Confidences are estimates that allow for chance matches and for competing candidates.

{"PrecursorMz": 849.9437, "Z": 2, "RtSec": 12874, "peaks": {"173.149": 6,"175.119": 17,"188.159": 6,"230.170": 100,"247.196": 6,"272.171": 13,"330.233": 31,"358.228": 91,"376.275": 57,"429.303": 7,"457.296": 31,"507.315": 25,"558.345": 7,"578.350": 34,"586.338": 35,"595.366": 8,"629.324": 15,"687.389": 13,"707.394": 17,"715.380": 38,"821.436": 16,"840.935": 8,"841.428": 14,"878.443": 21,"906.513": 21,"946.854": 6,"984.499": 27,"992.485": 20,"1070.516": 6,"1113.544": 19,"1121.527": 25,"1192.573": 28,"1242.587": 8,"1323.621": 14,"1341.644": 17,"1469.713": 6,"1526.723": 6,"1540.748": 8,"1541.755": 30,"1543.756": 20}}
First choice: [TMT6plex]-QVEEYNEAMK[TMT6plex]
How sure: confident, 99%
Modifications: a TMT 6/10/11-plex tag on the N-terminus and a TMT 6/10/11-plex tag on K10 | Formula: C68[13C]8H121N15[15N]2O24S | Theoretical neutral mass: 1697.8700 Da | Precursor error: +1.7 ppm | Intensity explained: 78% | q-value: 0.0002 | Neutral mass: 1697.873 Da
Labelled peaks:
- 230.170: tag ion
- 330.233: a1
- 358.228: b1
- 376.275: y1
- 429.303: a2
- 457.296: b2
- 507.315: y2
- 558.345: a3
- 578.350: y3
- 586.338: b3
- 687.389: a4
- 707.394: y4
- 715.380: b4
- 821.436: y5
- 840.935: precursor-H2O++
- 841.428: precursor-NH3++
- 878.443: b5
- 984.499: y6
- 992.485: b6
- 1113.544: y7
- 1121.527: b7
- 1192.573: b8
- 1242.587: y8
- 1341.644: y9

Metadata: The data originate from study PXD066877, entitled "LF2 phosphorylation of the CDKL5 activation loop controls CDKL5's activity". The sample was sourced from Chlamydomonas reinhardtii. Conditions of this sample: method: TMT 6-plex, Q Exactive Plus. Peptides were generated by digestion with trypsin. The spectra were recorded with HCD fragmentation.